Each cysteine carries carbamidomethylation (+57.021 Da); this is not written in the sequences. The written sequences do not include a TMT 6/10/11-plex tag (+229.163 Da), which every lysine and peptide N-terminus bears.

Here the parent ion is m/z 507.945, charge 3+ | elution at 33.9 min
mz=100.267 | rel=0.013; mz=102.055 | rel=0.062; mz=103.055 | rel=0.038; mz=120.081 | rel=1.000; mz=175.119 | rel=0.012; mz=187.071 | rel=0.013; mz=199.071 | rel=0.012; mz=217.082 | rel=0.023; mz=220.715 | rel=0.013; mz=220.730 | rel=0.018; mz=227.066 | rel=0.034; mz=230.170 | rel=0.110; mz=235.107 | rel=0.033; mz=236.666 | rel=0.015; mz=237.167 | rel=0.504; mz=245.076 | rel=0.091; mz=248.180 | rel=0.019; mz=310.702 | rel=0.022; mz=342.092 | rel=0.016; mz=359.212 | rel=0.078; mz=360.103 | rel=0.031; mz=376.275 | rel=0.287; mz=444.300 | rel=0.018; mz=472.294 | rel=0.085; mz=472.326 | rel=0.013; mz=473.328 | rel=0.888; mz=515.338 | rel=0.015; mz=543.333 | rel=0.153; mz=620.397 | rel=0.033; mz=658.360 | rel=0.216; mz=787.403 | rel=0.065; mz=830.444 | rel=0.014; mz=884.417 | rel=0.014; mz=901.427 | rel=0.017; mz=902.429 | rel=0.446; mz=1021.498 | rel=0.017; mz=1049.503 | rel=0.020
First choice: ELADEDFPK
Certainty: 99%
Could also be: none close
Modifications: only the fixed ones
Molecular formula: C63[13C]8H110N12[15N]2O22
Theoretical neutral mass: 1520.8128 Da
Share of listed intensity explained: 95%
Bond coverage: 8 of 8
Protein match: Protein translocase subunit SecA (secA, A0A6P1ZP92)
Location: 37-45
Taxon: Oceanidesulfovibrio marinus
Stretches of unproven order: none
Matched peaks:
ion	m/z
immonium F	120.081
y2	473.328
y2^2+	237.167
b6	902.429
y1	376.275
b4	658.360
b3	543.333
whole tag	230.170
int. DE	245.076
b2	472.294
b1	359.212
b5	787.403
immonium E	102.055
int. DE-H2O	227.066
y3	620.397
int. DED	360.103
int. DE-CO	217.082
y3^2+	310.702
b7	1049.503
a2	444.300
a7	1021.498
int. DED-H2O	342.092
a3	515.338
b6-H2O	884.417
int. AD	187.071

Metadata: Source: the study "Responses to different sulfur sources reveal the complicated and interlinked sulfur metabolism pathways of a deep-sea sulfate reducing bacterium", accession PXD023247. Sampled organism(s): Oceanidesulfovibrio marinus. Recorded for this sample: run type: fraction series; strain: CS1; material: cells. Proteolysis was carried out with trypsin. Instrument = Q Exactive Plus; fragmentation = HCD.